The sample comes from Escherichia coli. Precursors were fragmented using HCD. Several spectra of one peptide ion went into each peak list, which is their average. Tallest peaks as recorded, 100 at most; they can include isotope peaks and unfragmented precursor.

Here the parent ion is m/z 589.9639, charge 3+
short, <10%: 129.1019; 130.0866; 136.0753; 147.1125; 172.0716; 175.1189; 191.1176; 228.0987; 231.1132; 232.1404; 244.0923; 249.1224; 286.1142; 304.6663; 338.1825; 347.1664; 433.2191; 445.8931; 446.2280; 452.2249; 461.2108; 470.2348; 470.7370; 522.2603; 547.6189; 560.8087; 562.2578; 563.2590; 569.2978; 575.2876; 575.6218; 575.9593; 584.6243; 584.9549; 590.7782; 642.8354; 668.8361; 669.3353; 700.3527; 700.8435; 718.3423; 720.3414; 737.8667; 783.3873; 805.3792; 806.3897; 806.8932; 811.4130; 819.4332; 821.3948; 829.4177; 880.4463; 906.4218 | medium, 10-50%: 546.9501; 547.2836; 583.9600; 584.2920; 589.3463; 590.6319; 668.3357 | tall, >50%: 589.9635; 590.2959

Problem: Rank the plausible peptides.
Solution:
  EFRPGIETTERNYR (99%)

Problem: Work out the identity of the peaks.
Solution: {"175.1189": "y1", "338.1825": "y2", "452.2249": "y3", "304.6663": "y4 2+", "470.2348": "y7 2+", "668.3357": "y11 2+", "445.8931": "y11 3+", "546.9501": "y13 3+", "433.2191": "b3", "829.4177": "b7", "720.3414": "y5-NH3", "821.3948": "y6-NH3", "737.8667": "y12-NH3 2+", "811.4130": "b7-H2O", "249.1224": "a2", "583.9600": "precursor-H2O 3+", "589.9635": "precursor 3+", "563.2590": "int(ERNY)", "136.0753": "Imm-Y", "446.2280": "y11 3+ iso1", "470.7370": "y7 2+ iso1", "547.2836": "y13 3+ iso1", "547.6189": "y13 3+ iso2", "584.2920": "precursor-H2O 3+ iso1", "584.6243": "precursor-H2O 3+ iso2", "584.9549": "precursor-H2O 3+ iso3", "590.2959": "precursor 3+ iso1", "590.6319": "precursor 3+ iso2", "668.8361": "y11 2+ iso1", "669.3353": "y11 2+ iso2"}